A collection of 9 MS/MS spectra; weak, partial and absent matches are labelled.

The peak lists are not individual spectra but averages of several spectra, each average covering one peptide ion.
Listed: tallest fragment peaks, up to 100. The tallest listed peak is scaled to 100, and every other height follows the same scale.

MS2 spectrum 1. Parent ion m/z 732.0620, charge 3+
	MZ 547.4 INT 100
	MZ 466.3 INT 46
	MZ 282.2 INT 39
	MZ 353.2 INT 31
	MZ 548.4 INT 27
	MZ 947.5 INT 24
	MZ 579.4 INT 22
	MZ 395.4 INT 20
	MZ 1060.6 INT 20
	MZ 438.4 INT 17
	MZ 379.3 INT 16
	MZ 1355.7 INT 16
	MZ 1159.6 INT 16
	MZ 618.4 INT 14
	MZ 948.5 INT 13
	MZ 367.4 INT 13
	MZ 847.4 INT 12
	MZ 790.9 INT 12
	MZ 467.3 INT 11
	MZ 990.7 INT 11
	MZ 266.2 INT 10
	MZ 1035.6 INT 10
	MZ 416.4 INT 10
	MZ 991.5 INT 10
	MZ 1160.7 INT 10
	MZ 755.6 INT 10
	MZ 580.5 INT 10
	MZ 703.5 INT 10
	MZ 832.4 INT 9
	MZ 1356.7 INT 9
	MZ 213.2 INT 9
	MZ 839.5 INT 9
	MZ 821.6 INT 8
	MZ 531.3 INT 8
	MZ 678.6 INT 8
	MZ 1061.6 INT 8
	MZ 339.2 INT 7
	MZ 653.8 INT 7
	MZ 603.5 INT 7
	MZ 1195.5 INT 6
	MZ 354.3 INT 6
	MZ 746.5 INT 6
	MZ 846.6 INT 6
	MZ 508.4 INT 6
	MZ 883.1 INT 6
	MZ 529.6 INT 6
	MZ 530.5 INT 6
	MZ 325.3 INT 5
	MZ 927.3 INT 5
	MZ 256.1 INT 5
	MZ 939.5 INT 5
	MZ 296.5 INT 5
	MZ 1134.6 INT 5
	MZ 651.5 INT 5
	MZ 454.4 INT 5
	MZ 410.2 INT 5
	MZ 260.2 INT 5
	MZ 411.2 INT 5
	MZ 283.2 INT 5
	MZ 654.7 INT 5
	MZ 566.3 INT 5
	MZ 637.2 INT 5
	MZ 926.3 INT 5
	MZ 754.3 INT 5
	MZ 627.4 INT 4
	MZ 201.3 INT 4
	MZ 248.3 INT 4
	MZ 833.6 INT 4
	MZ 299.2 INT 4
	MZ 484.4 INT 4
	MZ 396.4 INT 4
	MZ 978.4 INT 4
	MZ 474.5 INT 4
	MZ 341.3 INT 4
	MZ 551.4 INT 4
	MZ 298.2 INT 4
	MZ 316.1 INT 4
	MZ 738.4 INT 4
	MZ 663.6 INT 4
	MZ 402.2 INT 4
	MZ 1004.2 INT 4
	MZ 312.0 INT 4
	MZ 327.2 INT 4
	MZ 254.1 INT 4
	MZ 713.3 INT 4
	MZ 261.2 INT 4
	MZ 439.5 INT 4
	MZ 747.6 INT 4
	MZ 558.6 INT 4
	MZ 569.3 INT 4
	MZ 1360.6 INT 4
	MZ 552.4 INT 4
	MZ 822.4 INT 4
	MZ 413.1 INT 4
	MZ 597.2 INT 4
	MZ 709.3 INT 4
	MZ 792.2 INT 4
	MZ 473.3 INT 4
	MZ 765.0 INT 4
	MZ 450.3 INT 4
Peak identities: 266.2 is y4(2+) | 282.2 is b3 | 339.2 is b4 | 416.4 is y3 | 438.4 is b5 | 439.5 is b5+i | 531.3 is y4 | 566.3 is b7 | 678.6 is y12(2+) | 703.5 is y6 | 738.4 is b9 | 746.5 is b16(2+) | 832.4 is y7 or b18(2+) | 839.5 is b10 | 947.5 is y8 | 948.5 is y8+i | 1035.6 is b12 | 1060.6 is y9 | 1061.6 is y9+i | 1134.6 is b13 | 1159.6 is y10 | 1160.7 is y10+i | 1355.7 is y12 | 1356.7 is y12+i
Best hit: PAIGVGAGN[+0.9840]TPVVIDETADIKR
Estimated probability: 0.99
Could also be: none
Mods: deamidation on N9
Intensity explained: 30%
From protein: Bifunctional aldehyde-alcohol dehydrogenase AdhE (adhE, P0A9Q7)
Residues: 208-229

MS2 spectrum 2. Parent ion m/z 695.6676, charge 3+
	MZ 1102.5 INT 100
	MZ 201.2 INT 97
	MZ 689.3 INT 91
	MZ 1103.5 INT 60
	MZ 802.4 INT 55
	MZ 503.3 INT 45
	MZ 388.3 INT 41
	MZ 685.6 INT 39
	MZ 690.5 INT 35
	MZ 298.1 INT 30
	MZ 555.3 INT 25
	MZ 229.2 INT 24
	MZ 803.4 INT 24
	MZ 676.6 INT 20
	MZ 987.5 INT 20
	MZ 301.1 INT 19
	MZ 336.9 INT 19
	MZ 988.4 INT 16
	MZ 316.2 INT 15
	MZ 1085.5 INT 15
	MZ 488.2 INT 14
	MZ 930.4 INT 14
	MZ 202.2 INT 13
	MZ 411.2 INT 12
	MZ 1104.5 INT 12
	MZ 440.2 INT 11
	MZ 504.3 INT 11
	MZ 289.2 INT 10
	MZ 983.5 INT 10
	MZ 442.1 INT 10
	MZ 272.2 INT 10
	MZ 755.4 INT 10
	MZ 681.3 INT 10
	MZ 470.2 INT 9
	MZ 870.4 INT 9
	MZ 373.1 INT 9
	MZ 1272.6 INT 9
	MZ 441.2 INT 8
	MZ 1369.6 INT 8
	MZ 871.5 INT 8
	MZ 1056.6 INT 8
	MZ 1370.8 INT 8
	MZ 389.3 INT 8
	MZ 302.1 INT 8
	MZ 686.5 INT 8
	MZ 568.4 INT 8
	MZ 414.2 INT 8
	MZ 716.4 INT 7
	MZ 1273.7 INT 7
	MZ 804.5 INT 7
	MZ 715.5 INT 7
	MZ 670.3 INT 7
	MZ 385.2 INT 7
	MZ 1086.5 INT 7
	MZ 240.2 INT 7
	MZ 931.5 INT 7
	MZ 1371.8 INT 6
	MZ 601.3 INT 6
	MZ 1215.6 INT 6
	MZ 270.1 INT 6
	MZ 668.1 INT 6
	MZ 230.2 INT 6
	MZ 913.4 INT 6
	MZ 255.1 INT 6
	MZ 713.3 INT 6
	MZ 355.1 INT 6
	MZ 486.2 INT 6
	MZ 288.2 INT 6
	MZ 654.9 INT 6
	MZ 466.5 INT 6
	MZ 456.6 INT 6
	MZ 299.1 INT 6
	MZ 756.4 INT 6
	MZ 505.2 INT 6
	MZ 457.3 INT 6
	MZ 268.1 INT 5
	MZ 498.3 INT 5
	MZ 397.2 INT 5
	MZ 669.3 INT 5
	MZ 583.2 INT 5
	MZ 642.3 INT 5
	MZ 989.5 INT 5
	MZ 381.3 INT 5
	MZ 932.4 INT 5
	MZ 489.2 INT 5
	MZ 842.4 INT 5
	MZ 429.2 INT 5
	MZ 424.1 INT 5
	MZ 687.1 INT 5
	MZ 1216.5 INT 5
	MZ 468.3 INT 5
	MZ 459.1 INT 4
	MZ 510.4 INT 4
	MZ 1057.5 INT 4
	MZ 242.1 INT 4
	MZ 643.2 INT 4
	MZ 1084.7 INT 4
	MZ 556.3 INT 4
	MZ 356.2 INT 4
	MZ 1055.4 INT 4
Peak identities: 201.2 is a2 | 229.2 is b2 | 272.2 is y2-NH3 | 288.2 is a3 | 289.2 is y2 | 298.1 is b3-H2O | 301.1 is b6(2+) | 316.2 is b3 | 388.3 is y3 | 389.3 is y3+i | 411.2 is b4-H2O | 429.2 is b4 | 468.3 is b5-H2O | 503.3 is y4 | 504.3 is y4+i | 601.3 is b6 | 642.3 is b13(2+) | 676.6 is y12-H2O(2+) | 685.6 is y12(2+) | 689.3 is y5 | 690.5 is y5+i | 716.4 is b7 | 802.4 is y6 | 803.4 is y6+i | 870.4 is b9 | 930.4 is y7 | 931.5 is y7+i | 983.5 is b10 | 987.5 is y8 | 988.4 is y8+i | 1085.5 is y9-NH3 | 1086.5 is y9-NH3+i | 1102.5 is y9 | 1103.5 is y9+i | 1215.6 is y10 | 1216.5 is y10+i | 1272.6 is y11 | 1273.7 is y11+i | 1369.6 is y12 | 1370.8 is y12+i
Best hit: DISLGDDPGIN[+0.9840]GQLWDVNR
Estimated probability: 0.99
Could also be: none
Mods: deamidation on N11
Intensity explained: 68%
From protein: Cell division protein FtsP (ftsP, P26648)
Residues: 355-373

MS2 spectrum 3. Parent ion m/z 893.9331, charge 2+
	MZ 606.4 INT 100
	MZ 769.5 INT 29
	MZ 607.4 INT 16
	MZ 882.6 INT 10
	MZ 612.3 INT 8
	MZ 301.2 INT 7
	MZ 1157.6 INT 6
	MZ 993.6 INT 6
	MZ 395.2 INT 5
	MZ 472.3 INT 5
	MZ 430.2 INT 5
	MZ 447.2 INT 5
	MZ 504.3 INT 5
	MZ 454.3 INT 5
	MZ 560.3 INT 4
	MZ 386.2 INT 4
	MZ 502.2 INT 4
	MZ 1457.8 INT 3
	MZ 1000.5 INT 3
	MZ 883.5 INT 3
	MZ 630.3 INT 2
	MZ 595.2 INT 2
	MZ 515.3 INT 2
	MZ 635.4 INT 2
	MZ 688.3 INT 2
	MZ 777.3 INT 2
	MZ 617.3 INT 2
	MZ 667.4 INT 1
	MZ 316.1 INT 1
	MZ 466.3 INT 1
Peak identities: 515.3 is b5 | 606.4 is y6 | 607.4 is y6+i | 612.3 is b6-H2O | 630.3 is b6 | 769.5 is y7 | 777.3 is b7 | 882.6 is y8 | 883.5 is y8+i | 993.6 is y9-NH3 | 1000.5 is b9-H2O | 1157.6 is y10 | 1457.8 is y13
Best hit: EAEGQDFQLYPGEL[+6.0201]GK
Estimated probability: 0.90
Could also be: none
Mods: a heavy SILAC label on L14
Intensity explained: 76%
From protein: Probable Fe(2+)-trafficking protein (yggX, P0A8P3)
Residues: 13-28

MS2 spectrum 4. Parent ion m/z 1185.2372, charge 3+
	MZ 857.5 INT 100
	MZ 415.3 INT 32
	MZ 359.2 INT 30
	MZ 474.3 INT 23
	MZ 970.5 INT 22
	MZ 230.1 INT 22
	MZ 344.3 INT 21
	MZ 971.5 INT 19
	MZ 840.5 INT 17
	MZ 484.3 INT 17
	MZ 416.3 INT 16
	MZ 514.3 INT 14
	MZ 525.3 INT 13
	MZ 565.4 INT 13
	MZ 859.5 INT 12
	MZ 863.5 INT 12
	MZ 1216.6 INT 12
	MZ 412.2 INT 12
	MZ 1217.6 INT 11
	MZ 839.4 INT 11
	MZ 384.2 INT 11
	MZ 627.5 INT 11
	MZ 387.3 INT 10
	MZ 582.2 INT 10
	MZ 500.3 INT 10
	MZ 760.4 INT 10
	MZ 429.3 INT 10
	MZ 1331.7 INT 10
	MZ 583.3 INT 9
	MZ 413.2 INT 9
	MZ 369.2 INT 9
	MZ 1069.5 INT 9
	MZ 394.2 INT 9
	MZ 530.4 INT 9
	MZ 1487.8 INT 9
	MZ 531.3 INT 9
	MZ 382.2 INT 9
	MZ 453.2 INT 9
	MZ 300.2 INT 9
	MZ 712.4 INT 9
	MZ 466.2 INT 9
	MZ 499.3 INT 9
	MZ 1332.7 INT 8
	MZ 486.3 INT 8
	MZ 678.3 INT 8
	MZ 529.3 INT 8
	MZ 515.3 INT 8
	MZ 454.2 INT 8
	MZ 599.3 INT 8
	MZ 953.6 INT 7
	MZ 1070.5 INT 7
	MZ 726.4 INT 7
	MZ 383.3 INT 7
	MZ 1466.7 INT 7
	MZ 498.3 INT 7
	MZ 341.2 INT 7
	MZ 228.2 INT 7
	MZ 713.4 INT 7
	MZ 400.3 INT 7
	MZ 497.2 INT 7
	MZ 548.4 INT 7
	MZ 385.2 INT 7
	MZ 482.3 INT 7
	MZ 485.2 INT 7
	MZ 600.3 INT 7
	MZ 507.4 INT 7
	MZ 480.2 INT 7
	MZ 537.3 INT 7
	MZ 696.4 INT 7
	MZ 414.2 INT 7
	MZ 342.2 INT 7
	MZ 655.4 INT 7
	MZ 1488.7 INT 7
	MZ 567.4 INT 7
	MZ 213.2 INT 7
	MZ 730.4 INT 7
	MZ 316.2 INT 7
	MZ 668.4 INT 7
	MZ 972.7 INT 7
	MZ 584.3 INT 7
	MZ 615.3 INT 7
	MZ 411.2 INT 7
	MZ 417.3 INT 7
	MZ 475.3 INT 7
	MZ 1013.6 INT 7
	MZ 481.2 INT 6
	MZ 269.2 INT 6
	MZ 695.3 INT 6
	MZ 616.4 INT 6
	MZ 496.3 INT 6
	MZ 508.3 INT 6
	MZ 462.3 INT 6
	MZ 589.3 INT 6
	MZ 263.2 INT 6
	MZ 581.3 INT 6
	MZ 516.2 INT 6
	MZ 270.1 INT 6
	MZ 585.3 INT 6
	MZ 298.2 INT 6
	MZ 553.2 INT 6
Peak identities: 298.2 is b3 | 359.2 is y3 | 384.2 is a4 | 394.2 is b4-H2O | 412.2 is b4 | 429.3 is y8(2+) | 474.3 is y4 | 475.3 is y4+i | 497.2 is a5 | 525.3 is b5 | 582.2 is b6 | 589.3 is y5 | 678.3 is b7-NH3 | 695.3 is b7 | 760.4 is y7 | 839.4 is y8-H2O | 840.5 is y8-NH3 | 857.5 is y8 | 863.5 is a9 | 953.6 is y9-NH3 | 970.5 is y9 | 1069.5 is y10 | 1070.5 is y10+i | 1216.6 is y11 | 1331.7 is y12 | 1332.7 is y12+i | 1487.8 is y14 | 1488.7 is y14+i
Best hit: E[-18.0106]AN[+0.9840]NLGIPVFAIVDTN[+0.9840]SDPDGVDFVIPGNDDAIR
Estimated probability: 0.75
Could also be: E[-18.0106]ANN[+0.9840]LGIPVFAIVDTN[+0.9840]SDPDGVDFVIPGNDDAIR (0.10)
The fragments leave the site open.
From protein: Small ribosomal subunit protein uS2 (rpsB, P0A7V0)
Residues: 175-208

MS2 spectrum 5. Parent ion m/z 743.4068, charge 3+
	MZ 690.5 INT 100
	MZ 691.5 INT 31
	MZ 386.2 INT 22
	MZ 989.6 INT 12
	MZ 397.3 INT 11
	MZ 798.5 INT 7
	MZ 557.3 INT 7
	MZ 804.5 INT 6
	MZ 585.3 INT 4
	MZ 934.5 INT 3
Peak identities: 386.2 is b4 | 690.5 is y6 | 691.5 is y6+i | 798.5 is b7 | 989.6 is y8
Best hit: AAQDIIWQESPWIPL[+6.0201]VVEK
Estimated probability: 0.60
Could also be: none

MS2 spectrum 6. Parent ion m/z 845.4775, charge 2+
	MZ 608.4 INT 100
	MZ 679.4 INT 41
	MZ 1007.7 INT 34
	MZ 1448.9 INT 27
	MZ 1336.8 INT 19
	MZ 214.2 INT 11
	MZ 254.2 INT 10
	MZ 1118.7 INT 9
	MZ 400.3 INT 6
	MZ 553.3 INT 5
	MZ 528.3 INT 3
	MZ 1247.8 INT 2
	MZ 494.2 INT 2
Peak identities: 214.2 is a2 | 1007.7 is y10 | 1118.7 is y11-NH3 | 1247.8 is y12-NH3 | 1448.9 is y14
Best hit: IQIAEQSQL[+6.0201]APASVTK
Estimated probability: 0.60
Could also be: none

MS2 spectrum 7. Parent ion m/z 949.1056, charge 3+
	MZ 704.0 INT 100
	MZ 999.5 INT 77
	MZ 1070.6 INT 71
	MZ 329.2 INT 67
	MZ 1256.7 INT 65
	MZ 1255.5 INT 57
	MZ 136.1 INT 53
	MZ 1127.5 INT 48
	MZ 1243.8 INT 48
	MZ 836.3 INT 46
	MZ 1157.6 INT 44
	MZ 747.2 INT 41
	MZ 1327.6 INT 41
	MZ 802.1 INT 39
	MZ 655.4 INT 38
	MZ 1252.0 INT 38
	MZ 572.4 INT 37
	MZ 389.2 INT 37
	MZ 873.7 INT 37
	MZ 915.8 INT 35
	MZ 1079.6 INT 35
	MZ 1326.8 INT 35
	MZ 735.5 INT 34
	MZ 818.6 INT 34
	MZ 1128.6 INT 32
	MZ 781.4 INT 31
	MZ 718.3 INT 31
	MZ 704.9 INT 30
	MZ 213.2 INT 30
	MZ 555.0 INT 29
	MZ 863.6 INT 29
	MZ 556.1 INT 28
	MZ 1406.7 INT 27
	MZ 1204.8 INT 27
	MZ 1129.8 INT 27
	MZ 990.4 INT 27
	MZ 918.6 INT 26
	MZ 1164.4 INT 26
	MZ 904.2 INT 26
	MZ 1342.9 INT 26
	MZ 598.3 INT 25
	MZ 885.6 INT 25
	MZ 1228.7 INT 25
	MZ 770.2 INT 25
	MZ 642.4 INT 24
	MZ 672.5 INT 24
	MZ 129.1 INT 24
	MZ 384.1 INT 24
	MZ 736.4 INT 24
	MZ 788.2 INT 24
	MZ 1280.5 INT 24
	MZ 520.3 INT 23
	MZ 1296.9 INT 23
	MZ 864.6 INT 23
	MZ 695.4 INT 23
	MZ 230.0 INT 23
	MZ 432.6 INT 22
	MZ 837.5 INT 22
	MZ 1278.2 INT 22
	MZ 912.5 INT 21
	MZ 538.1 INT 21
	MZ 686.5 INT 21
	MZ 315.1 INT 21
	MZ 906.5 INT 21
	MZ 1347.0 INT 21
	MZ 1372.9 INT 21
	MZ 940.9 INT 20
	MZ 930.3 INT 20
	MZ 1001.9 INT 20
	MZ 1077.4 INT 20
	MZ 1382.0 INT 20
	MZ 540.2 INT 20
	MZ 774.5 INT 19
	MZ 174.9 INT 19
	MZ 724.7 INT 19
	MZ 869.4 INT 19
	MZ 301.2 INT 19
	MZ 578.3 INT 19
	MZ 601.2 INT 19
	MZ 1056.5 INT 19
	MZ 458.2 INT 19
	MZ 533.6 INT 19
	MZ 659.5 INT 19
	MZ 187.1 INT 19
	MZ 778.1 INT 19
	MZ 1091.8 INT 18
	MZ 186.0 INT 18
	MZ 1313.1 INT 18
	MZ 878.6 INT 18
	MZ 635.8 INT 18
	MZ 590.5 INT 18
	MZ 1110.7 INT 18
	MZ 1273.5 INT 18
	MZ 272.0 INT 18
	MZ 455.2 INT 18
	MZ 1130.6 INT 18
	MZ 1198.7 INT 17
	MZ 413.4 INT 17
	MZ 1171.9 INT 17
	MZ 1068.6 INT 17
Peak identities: 129.1 is b2 | 136.1 is imm(Y) | 315.1 is b4 | 329.2 is y3 | 458.2 is y4 | 572.4 is y5 | 704.0 is b15(2+) | 735.5 is y6 | 802.1 is y15(2+) | 836.3 is y7 | 912.5 is b10-H2O | 930.3 is b10 | 999.5 is y8 | 1070.6 is y9 | 1127.5 is y10 | 1128.6 is y10+i | 1198.7 is y11 | 1243.8 is b14 | 1255.5 is y12 | 1326.8 is y13 | 1406.7 is b15
Best hit: AGN[+0.9840]AQTTGDLAGANYIAGAGAYTYNEPGR
Estimated probability: 0.95
Could also be: none
Mods: deamidation on N3
Intensity explained: 31%
From protein: Ferrienterobactin receptor (fepA, P05825)
Residues: 708-736

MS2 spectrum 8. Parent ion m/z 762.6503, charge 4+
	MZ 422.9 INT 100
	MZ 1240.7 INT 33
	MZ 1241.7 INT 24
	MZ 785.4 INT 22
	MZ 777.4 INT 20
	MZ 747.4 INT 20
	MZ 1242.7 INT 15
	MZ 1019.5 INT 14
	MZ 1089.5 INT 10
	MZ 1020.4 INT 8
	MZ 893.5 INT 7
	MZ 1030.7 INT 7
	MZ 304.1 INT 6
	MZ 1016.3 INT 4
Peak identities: 422.9 is y8(2+) | 747.4 is y7 | 777.4 is b6 | 785.4 is y15(2+) | 1019.5 is b9 | 1020.4 is b9+i | 1030.7 is y10 | 1240.7 is y12 | 1241.7 is y12+i
Best hit: DKQEYLNAGMDDVLSKPLSVPALTAMIK
Estimated probability: 0.90
Could also be: none
Mods: none
Intensity explained: 85%
From protein: Aerobic respiration control sensor protein ArcB (arcB, P0AEC3)
Residues: 613-640

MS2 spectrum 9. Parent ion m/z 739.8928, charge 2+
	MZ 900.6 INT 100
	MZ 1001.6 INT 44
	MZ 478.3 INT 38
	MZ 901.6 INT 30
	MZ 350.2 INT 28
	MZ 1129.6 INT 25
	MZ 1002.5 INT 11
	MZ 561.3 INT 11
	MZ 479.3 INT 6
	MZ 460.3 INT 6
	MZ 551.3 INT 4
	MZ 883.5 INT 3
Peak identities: 350.2 is b3 | 478.3 is b4 | 479.3 is b4+i | 551.3 is a5 | 561.3 is b5-H2O | 883.5 is y8-NH3 | 900.6 is y8 | 901.6 is y8+i | 1001.6 is y9 | 1129.6 is y10
Best hit: Q[-17.0265]THQTPVIMLTAR
Estimated probability: 0.90
Could also be: none
Mods: cyclisation to pyroglutamate on Q1
Intensity explained: 94%
From protein: Transcriptional regulatory protein CpxR (cpxR, P0AE88)
Residues: 68-80

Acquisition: Species of origin: Escherichia coli. The experiment used HCD for fragmentation. Low-resolution MS/MS; allow 0.5 m/z on fragment masses.